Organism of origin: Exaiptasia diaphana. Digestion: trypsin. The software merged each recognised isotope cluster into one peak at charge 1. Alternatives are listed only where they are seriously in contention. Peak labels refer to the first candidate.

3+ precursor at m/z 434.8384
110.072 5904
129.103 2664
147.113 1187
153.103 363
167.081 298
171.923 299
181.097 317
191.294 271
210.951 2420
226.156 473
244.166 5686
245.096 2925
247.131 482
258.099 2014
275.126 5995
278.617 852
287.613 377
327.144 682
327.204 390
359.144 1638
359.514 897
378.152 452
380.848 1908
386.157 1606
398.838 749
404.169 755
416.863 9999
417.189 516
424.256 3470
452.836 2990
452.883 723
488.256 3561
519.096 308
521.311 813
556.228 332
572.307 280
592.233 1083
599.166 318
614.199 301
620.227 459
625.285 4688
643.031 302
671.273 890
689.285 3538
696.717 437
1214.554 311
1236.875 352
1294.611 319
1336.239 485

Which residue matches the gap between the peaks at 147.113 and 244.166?
The distance between the peaks is 97.053, which fits the residue mass of proline (P), 97.053.

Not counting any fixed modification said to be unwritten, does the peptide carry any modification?
Yes: oxidation on M4, phosphorylation on S5 and oxidation on M8.

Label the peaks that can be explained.
147.11  y1
244.17  y2
488.26  y4
275.13  b2
404.17  b3
129.10  y1-H2O
226.16  y2-H2O
327.20  y3-CH4SO
424.26  y4-CH4SO
521.31  y5-CH4SO
386.16  b3-H2O
620.23  b5-H3PO4
359.14  b6-H3PO4++
247.13  a2
110.07  Imm-H

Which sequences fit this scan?
1. HHEM[Oxidation]S[Phospho]PPM[Oxidation]PK	99%